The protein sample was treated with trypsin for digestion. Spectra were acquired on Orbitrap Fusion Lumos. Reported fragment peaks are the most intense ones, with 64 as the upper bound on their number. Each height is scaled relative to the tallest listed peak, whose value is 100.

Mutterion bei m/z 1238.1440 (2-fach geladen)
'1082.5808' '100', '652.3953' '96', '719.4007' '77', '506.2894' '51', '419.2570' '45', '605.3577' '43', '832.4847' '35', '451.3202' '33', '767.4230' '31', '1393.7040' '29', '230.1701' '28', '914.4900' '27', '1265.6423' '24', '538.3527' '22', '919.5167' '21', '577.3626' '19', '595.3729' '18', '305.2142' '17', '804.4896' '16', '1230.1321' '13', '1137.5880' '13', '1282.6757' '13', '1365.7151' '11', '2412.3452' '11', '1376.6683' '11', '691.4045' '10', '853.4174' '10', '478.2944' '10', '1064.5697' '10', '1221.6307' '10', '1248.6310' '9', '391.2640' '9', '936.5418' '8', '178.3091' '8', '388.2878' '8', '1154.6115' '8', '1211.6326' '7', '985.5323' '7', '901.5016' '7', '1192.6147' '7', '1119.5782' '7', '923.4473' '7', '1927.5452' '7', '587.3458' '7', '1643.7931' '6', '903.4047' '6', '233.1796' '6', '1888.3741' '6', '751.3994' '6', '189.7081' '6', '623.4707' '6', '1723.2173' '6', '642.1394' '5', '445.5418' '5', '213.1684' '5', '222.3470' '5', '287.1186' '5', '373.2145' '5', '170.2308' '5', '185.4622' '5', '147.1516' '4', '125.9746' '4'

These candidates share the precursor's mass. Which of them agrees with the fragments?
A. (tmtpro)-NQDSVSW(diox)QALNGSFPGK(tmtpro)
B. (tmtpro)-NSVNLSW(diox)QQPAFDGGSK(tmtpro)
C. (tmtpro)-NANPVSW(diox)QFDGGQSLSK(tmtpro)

(tmtpro)-NSVNLSW(diox)QQPAFDGGSK(tmtpro) (B).

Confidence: strong
Identified fragments:
y8: 1082.5808
y4: 652.3953
b4: 719.4007
b2: 506.2894
b1: 419.2570
b3: 605.3577
b5: 832.4847
y1: 451.3202
y5: 767.4230
b9: 1393.7040
y6: 914.4900
b8: 1265.6423
y2: 538.3527
b6: 919.5167
a3: 577.3626
y3: 595.3729
cleaved tag: 305.2142
a5: 804.4896
b7: 1137.5880
a9: 1365.7151
b9-NH3: 1376.6683
a4: 691.4045
a2: 478.2944
y8-H2O: 1064.5697
a1: 391.2640
y7: 985.5323
b6-H2O: 901.5016
b7-H2O: 1119.5782
b3-H2O: 587.3458
y12: 1643.7931